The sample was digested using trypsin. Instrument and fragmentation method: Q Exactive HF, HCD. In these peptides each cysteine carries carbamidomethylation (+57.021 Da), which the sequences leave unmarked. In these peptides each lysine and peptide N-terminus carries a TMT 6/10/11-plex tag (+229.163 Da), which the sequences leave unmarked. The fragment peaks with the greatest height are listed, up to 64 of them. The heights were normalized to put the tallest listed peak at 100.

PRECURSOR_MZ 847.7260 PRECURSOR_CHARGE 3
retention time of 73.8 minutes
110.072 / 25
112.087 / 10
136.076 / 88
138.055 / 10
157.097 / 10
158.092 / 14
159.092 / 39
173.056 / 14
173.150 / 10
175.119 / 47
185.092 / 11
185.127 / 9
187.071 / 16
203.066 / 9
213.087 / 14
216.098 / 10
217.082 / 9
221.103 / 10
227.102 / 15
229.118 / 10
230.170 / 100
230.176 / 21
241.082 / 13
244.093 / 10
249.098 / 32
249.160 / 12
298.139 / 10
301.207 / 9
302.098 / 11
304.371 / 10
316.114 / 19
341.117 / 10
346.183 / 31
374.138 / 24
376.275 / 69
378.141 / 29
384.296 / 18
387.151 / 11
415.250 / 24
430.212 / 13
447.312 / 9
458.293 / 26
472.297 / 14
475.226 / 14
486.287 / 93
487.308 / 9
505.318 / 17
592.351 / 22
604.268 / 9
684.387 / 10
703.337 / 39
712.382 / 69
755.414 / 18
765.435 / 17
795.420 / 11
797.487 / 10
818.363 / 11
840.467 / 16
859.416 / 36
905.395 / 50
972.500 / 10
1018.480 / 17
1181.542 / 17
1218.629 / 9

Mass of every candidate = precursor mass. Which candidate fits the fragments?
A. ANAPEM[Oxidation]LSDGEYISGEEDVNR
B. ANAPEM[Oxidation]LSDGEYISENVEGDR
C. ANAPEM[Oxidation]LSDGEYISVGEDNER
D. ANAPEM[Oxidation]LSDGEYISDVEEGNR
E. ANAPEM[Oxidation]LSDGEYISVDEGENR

The answer is D, ANAPEM[Oxidation]LSDGEYISDVEEGNR.

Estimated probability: 0.99
Labelled peaks:
175.119,y1
346.183,y3
475.226,y4
604.268,y5
703.337,y6
818.363,y7
905.395,y8
1018.480,y9
1181.542,y10
301.207,b1
415.250,b2
486.287,b3
712.382,b5
859.416,b6
972.500,b7
158.092,y1-NH3
795.420,b6-CH4SO
458.293,a3
684.387,a5
173.056,int DG
187.071,int GE
203.066,int SD
227.102,int PE
229.118,int VE
298.139,int APE
302.098,int DGE
316.114,int EEG
374.138,int PEM[Oxidation]
112.087,R-NH3 immonium
136.076,Y immonium
230.170,tag ion